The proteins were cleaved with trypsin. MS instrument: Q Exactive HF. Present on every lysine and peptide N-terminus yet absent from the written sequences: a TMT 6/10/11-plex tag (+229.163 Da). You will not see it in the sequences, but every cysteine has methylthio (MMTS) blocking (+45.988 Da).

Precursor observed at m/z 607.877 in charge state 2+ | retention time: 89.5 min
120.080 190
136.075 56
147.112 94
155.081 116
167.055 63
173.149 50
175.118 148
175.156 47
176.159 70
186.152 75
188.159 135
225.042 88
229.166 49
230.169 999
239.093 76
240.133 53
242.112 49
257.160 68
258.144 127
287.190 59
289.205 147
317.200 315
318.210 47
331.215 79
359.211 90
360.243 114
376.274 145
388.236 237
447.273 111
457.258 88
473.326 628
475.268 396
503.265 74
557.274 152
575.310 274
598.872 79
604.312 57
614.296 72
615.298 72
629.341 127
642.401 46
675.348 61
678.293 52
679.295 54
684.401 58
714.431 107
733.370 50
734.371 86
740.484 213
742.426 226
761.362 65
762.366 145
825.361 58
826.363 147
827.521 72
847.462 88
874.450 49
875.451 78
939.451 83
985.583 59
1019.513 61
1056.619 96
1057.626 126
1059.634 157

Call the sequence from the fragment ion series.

The precursor has m/z 607.877 and charge 2+, which gives a neutral mass of 1213.739 Da.

y series, C-terminal end first, starting from the mass of water plus a proton (19.018):
y1 376.274: +357.256 = K(+229.16)
y2 473.326: +97.052 = P
y ion 740.484: +267.158 = an unread stretch
y ion 827.521: +87.037 = S
Remainder from the last y ion to MH+: 387.23 = possibly A + S, or G + T, after taking off the terminal +229.16 (order not shown)

b series (read from the N-terminus; start 1.007, a proton):
b1 317.200: +316.193 = S with the terminal +229.16
b2 388.236: +71.036 = A
b3 475.268: +87.032 = S
b5 629.341: +154.073 = possibly G + P (order not shown)
b6 742.426: +113.085 = L/I
Taking water and the last b ion from MH+ leaves 454.31 = possibly K(+229.16) + P (order not shown)

Combined: SAS[154.073 Da]LPK. These steps give only the mass of each gap. L stands for leucine or isoleucine, which have the same mass.

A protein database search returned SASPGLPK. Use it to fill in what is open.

PG accounts for the 154.073 gap (calc. 154.074).
Peptide mass: 1213.744 Da (calculated).

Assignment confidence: very high
Ions assigned:
* 376.27 = y1
* 473.33 = y2
* 740.48 = y5
* 827.52 = y6
* 317.20 = b1
* 388.24 = b2
* 475.27 = b3
* 629.34 = b5
* 742.43 = b6
* 457.26 = b3-H2O
* 289.21 = a1
* 360.24 = a2
* 447.27 = a3
* 714.43 = a6
* 598.87 = prec-H2O 2+
* 242.11 = int. SPG
* 230.17 = tag ion